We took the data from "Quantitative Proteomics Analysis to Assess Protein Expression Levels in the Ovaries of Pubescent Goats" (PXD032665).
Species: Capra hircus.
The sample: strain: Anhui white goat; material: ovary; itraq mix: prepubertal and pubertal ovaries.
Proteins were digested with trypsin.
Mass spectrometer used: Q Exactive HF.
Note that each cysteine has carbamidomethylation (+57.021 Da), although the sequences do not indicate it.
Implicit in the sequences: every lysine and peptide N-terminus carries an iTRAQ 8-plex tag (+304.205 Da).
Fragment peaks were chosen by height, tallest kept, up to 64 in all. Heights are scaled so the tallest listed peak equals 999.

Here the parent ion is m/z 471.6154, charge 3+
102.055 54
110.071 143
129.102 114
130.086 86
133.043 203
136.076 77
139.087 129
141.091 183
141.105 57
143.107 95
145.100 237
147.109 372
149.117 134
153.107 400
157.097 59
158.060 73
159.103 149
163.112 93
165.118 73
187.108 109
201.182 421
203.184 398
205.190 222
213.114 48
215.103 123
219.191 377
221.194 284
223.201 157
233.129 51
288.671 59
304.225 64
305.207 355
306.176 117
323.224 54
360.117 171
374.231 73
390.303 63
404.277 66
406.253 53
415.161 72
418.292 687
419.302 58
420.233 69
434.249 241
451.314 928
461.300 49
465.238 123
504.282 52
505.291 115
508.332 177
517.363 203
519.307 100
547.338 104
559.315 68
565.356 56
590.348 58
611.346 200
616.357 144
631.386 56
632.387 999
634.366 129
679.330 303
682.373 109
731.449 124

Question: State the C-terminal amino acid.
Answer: Lysine (K).

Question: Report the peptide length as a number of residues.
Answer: Length: 7 residues.

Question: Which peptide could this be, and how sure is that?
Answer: LVDVACK
Conf.: 95%

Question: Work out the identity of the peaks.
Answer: 451.314 (y1), 611.346 (y2), 306.176 (y2^2+), 682.373 (y3), 418.292 (b1), 517.363 (b2), 632.387 (b3), 731.449 (b4), 390.303 (a1), 133.043 (imm. C(cam))

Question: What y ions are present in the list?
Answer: y1, y2 and y3.

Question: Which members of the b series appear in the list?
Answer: b1, b2, b3 and b4.